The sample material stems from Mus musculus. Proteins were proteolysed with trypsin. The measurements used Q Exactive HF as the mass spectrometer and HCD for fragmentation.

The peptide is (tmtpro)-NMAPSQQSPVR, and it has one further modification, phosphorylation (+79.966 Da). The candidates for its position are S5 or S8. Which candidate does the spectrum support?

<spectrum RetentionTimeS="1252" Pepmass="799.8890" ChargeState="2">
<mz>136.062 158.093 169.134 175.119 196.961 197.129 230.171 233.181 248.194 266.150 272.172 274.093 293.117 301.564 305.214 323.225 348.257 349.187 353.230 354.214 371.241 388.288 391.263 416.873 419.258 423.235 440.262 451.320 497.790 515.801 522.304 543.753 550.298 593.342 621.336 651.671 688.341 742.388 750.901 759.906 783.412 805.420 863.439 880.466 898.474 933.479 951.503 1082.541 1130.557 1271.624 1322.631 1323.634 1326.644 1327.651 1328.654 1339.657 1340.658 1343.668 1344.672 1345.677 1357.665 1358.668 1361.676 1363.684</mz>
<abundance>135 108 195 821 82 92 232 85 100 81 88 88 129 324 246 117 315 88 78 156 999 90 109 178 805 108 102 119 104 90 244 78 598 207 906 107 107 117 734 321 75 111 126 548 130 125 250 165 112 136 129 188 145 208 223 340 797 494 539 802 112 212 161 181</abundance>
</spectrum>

Compatible with b5 at 805.420 and b6 at 933.479: S8. Not compatible: S5. Position of the modification: S8. Written out: (tmtpro)-NMAPSQQS(ph)PVR.

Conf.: secure
Fragment ions: 158.093 -> y1-NH3; 169.134 -> internal PV-CO; 175.119 -> y1; 197.129 -> internal PV; 305.214 -> intact tag; 353.230 -> y3-H2O; 354.214 -> y3-NH3; 371.241 -> y3; 391.263 -> a1; 419.258 -> b1; 440.262 -> y4-H3PO4; 522.304 -> a2; 550.298 -> b2; 593.342 -> a3; 621.336 -> b3; 750.901 -> precursor-H3PO4 2+; 783.412 -> y7-H3PO4; 805.420 -> b5; 880.466 -> y8-H3PO4; 933.479 -> b6; 951.503 -> y9-H3PO4; 1082.541 -> y10-H3PO4; 1130.557 -> b8-H3PO4